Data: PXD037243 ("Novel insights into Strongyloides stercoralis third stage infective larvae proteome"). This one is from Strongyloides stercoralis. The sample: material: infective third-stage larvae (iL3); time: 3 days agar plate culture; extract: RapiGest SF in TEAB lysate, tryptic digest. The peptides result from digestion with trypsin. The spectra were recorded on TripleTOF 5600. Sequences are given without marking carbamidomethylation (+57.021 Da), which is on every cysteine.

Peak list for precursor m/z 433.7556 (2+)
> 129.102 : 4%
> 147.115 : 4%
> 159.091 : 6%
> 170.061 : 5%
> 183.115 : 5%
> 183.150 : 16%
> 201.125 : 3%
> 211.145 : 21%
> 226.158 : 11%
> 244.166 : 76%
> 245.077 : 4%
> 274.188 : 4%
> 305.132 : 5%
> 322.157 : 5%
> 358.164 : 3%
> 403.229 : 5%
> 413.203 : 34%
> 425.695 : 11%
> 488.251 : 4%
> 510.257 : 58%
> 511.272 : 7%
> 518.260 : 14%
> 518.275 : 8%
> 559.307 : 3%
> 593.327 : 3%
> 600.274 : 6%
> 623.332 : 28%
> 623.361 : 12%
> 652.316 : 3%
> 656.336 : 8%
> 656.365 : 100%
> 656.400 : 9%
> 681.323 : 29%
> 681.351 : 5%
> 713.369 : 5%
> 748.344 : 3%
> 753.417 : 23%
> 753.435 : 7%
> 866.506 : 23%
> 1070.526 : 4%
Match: LPPSLDPK
Certainty: 0.99
Modified residues: none | Elemental formula: C40H67N9O12 | Precursor error: +6.6 ppm | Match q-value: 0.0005 | Source protein: SHSP domain-containing protein (A0A0K0DVE0)
What each peak is: [(129.102, "y1-H2O"), (147.115, "y1"), (183.115, "internal-SL-H2O"), (183.150, "a2"), (201.125, "internal-SL"), (211.145, "b2"), (226.158, "y2-H2O"), (244.166, "y2"), (413.203, "internal-PSLD"), (510.257, "internal-PPSLD"), (559.307, "y5"), (623.332, "b6"), (656.365, "y6"), (753.417, "y7"), (866.506, "p")]